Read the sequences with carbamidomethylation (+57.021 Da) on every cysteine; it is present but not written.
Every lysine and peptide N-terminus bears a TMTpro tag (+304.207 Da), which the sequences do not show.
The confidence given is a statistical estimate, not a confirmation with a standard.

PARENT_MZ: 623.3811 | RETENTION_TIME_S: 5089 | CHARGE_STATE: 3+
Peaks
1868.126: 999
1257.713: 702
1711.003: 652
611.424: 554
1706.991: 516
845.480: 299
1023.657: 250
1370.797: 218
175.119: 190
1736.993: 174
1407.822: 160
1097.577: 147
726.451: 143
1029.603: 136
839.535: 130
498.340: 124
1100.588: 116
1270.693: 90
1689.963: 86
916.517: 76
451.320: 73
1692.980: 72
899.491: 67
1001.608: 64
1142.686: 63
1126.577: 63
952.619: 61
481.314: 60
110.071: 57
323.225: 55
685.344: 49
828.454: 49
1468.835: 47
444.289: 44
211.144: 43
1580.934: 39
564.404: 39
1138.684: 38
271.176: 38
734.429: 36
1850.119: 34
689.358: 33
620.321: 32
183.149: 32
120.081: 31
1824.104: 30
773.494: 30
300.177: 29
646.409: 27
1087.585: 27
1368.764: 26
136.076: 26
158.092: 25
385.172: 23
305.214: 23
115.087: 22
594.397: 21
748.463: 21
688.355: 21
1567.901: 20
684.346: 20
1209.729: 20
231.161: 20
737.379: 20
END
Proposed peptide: RPTADALLDLPLLR
ID confidence: 99%
Molecular formula: C78[13C]7H147N21[15N]2O23 | Calculated monoisotopic mass: 1867.1216 Da | Precursor mass error: -0.1 ppm | Matched intensity: 63% | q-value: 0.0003 | Protein match: Serine/threonine-protein kinase Nek9 (Nek9, A0A8I6AQL7) | Precursor neutral mass: 1867.121 Da | Order not fixed by the main ion series: P2-T3
Peak identities:
175.119: y1
498.340: y4
611.424: y5
726.451: y6
839.535: y7
952.619: y8
1023.657: y9
1138.684: y10
1209.729: y11
1407.822: y13
231.161: b1(2+)
845.480: b5
916.517: b6
1029.603: b7
1142.686: b8
1257.713: b9
1370.797: b10
734.429: b11(2+)
1580.934: b12
158.092: y1-NH3
271.176: y2-NH3
481.314: y4-NH3
594.397: y5-NH3
828.454: b5-NH3
899.491: b6-NH3
1001.608: a7
1868.126: precursor
183.149: int LP-CO
211.144: int LP
385.172: int PTAD
305.214: whole tag

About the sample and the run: Sample source (organism): Rattus norvegicus. Recorded for this sample: material: hippocampus; time: aged (70 weeks old at start); tmt mix: ethanol gavage and water gavage rats; fraction: 13. The peptides result from digestion with trypsin. Note that the instrument was Q Exactive HF.